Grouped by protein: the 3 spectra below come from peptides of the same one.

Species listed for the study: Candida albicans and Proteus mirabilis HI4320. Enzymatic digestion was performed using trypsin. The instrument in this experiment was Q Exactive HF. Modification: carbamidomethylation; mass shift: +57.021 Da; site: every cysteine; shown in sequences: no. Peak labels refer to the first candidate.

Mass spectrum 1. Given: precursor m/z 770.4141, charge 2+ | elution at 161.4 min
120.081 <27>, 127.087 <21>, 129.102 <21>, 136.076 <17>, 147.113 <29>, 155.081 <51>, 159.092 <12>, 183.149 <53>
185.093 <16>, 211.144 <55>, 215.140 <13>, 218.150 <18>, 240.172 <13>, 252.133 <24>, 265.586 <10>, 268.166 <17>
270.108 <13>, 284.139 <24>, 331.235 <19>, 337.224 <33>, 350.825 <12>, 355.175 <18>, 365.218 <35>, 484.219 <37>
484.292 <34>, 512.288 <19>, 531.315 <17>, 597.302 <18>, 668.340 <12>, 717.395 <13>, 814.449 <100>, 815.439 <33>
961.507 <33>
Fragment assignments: 147.113 (y1 +K), 218.150 (y2 +A), 331.235 (y3 +L), 531.315 (y5 +AE), 717.395 (y6 +W), 814.449 (y7 +P), 961.507 (y8 +F), 129.102 (y1-18), 252.133 (int. PGP), 268.166 (int. GPL), 270.108 (int. DPG), 355.175 (int. PWA), 365.218 (int. PGPL), 484.219 (int. PWAE), 512.288 (int. PGPLF), 597.302 (int. PWAEL), 668.340 (int. PWAELA), 120.081 (imm(F)), 159.092 (imm(W))
Sequences that fit:
- VDPGPLFPWAELAK, 99%

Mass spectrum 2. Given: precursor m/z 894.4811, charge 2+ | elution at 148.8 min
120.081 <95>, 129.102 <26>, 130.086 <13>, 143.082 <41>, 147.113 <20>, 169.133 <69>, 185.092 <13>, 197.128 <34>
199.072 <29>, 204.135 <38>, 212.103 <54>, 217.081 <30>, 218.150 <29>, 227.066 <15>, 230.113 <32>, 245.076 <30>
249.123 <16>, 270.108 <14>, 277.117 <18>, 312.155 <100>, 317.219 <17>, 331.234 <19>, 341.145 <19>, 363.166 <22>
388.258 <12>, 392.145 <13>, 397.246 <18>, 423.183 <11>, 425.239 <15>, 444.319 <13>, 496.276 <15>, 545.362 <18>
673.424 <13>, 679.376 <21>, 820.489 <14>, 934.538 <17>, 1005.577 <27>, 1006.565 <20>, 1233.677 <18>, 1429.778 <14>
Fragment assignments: 147.113 (y1 +K), 218.150 (y2 +A), 331.234 (y3 +L), 444.319 (y4 +L), 545.362 (y5 +T), 673.424 (y6 +Q), 820.489 (y7 +F), 934.538 (y8 +N), 1005.577 (y9 +A), 1233.677 (y11 +DI), 143.082 (b2 +AA), 230.113 (b3 +S), 129.102 (y1-18), 130.086 (y1-17), 212.103 (b3-18), 341.145 (b4-18), 169.133 (int. PV-28), 197.128 (int. PV), 199.072 (int. SE-18), 217.081 (int. SE), 312.155 (int. PVD), 425.239 (int. PVDI), 496.276 (int. PVDIA), 120.081 (imm(F))
Sequences that fit:
- AASEPVDIANFQTLLAK, 99%
Further peaks fit a co-eluting peptide: EDFEETFNVGSFAIGK/2 at m/z 895.42, with 204.135 (y2), 245.076 (b2), 317.219 (y3), 388.258 (y4), 392.145 (b3), 679.376 (y7)

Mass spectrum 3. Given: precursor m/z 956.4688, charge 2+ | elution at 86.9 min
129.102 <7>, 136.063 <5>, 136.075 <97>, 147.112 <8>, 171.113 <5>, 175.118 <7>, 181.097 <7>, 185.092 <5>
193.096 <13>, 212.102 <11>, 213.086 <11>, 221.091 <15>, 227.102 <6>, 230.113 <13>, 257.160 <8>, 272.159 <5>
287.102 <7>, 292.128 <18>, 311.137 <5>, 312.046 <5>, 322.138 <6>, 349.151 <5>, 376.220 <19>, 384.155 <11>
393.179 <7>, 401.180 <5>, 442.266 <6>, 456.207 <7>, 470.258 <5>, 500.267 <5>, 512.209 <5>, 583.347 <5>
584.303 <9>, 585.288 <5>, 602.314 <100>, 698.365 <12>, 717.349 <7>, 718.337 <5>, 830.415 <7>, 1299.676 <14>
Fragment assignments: 147.112 (y1 +K), 376.220 (y3 +TQ), 602.314 (y5 +PE), 830.415 (y7 +LD), 1299.676 (y12), 221.091 (b2 +YG), 384.155 (b3 +Y), 512.209 (b4 +Q), 129.102 (y1-18), 257.160 (y2-18), 584.303 (y5-18), 585.288 (y5-17), 193.096 (a2), 171.113 (int. GI), 185.092 (int. DP-28), 212.102 (int. QT-18), 213.086 (int. DP), 227.102 (int. PE), 230.113 (int. QT), 272.159 (int. TGI), 292.128 (int. YQ), 349.151 (int. GYQ), 456.207 (int. PETQ), 470.258 (int. PTTGI), 583.347 (int. PTTGIL), 136.075 (imm(Y))
Sequences that fit:
- YGYQTPTTGILDPETQK, 99%

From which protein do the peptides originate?
N-acetylmuramoyl-L-alanine amidase (PMI1600, B4EYB4, Proteus mirabilis).

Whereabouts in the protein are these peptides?
VDPGPLFPWAELAK (178-191), AASEPVDIANFQTLLAK (211-227), YGYQTPTTGILDPETQK (228-244).

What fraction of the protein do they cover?
They account for 48 of the protein's 294 residues (16%).